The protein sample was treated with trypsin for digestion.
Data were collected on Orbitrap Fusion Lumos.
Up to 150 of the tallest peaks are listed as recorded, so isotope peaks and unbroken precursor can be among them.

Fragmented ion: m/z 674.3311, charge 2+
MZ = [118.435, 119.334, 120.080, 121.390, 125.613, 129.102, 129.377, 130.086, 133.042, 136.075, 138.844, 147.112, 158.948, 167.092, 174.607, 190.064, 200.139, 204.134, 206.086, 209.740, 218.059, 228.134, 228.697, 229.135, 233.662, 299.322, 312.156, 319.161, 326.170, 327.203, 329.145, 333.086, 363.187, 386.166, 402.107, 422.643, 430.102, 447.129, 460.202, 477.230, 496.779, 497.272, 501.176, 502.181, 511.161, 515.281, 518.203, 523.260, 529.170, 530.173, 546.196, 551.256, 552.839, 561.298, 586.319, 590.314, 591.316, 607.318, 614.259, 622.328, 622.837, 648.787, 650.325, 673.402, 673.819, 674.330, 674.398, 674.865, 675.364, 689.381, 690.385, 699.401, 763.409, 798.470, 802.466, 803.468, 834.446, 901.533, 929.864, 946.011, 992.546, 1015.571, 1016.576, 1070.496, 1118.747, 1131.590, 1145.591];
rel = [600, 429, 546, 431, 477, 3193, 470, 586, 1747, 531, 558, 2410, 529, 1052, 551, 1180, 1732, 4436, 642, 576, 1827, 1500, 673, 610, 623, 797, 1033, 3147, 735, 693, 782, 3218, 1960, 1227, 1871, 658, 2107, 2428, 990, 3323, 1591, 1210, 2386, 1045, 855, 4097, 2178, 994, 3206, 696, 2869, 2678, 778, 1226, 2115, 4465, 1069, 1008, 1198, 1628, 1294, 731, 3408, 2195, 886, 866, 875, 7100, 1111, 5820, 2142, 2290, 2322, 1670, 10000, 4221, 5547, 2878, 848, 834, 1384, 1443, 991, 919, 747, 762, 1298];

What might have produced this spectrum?
C[Carbamidomethyl]GDNVIVINSEK 99%

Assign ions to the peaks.
129.10: y1-H2O | 130.09: y1-NH3 | 133.04: a1 | 147.11: y1 | 190.06: a2 | 200.14: int IN-CO | 218.06: b2 | 228.13: int IN | 327.20: int NVI | 329.15: int DNV | 333.09: b3 | 363.19: y3 | 386.17: int GDNV | 430.10: b4-NH3 | 447.13: b4 | 460.20: y4-NH3 | 477.23: y4 | 518.20: a5 | 529.17: b5-NH3 | 530.17: b5-NH3 M+1 | 546.20: b5 | 590.31: y5 | 591.32: y5 M+1 | 674.33: precursor 2+ | 689.38: y6 | 690.39: y6 M+1 | 802.47: y7 | 803.47: y7 M+1 | 901.53: y8 | 1015.57: y9 | 1016.58: y9 M+1

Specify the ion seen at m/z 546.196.
m/z 546.196 represents b5, namely the first 5 residues (CGDNV), charge 1+.

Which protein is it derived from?
Large ribosomal subunit protein uL13 (rplM, A5FJH1), residues 55 to 66.

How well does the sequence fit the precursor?
Calculation gives m/z 674.3323, hence an error of -1.8 ppm.